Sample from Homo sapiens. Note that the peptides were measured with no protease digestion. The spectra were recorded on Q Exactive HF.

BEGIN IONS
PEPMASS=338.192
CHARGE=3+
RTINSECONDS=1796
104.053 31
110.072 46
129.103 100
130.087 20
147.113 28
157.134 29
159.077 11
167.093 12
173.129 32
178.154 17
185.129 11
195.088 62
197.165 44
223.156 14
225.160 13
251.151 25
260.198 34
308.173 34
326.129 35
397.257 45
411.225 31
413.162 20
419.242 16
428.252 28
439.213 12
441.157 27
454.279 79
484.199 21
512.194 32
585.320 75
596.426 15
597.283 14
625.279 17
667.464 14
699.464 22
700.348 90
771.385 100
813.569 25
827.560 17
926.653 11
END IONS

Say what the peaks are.
771.385 (y7); 129.103 (y1-H2O); 700.348 (y6); 454.279 (y4); 585.320 (y5); 195.088 (int(GH)); 110.072 (imm(H)); 397.257 (y3); 326.129 (int(MGH)); 308.173 (int(GHL)); 260.198 (y2); 104.053 (imm(M)); 411.225 (b4-NH3); 157.134 (int(IA-CO)); 147.113 (y1); 428.252 (b4); 441.157 (int(DMGH)); 251.151 (int(HL)); 130.087 (y1-NH3); 223.156 (int(HL-CO)); 225.160 (b2-NH3); 439.213 (int(MGHL)); 167.093 (int(GH-CO)); 185.129 (int(IA))

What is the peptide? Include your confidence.
KIADMGHLK
Chance of being right: 99%

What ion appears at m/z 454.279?
m/z 454.279 is identified as y4, representing the last 4 residues (GHLK), charge 1+.

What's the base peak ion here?
The annotation at m/z 771.385 is y7, which stands for the last 7 residues (ADMGHLK), charge 1+.

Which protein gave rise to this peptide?
Proliferating cell nuclear antigen (PCNA, P12004), residues 240 to 248.

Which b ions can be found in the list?
b4.